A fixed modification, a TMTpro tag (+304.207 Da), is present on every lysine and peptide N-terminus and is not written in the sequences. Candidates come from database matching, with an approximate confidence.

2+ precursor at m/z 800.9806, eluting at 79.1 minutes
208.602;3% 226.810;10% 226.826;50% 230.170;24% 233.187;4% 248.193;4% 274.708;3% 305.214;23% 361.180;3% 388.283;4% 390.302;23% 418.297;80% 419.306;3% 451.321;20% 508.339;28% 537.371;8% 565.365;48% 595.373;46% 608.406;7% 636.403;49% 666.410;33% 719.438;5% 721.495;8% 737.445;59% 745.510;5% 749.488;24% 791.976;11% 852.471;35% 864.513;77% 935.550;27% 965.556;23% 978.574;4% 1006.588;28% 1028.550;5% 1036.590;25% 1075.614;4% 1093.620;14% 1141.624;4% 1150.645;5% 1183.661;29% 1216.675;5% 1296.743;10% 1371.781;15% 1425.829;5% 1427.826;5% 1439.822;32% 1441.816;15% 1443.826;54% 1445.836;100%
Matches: {"LFALDAASGK": 0.99}
Modified residues: only the fixed ones
Formula: C61[13C]14H123N13[15N]4O20
Calculated monoisotopic mass: 1599.9481 Da
Explained intensity: 67%
Bond coverage: 9 of 9
Measured neutral mass: 1599.947 Da
Order taken from the database: none
Explained peaks:
  305.214 whole tag
  390.302 a1
  418.297 b1
  451.321 y1
  508.339 y2
  537.371 a2
  565.365 b2
  595.373 y3
  608.406 a3
  636.403 b3
  666.410 y4
  719.438 y5-H2O
  721.495 a4
  737.445 y5
  749.488 b4
  791.976 prec-H2O^2+
  852.471 y6
  864.513 b5
  935.550 b6
  965.556 y7
  1006.588 b7
  1036.590 y8
  1075.614 b8-H2O
  1093.620 b8
  1150.645 b9
  1183.661 y9

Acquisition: Digestion enzyme: trypsin. Instrument for these spectra: Orbitrap Fusion Lumos.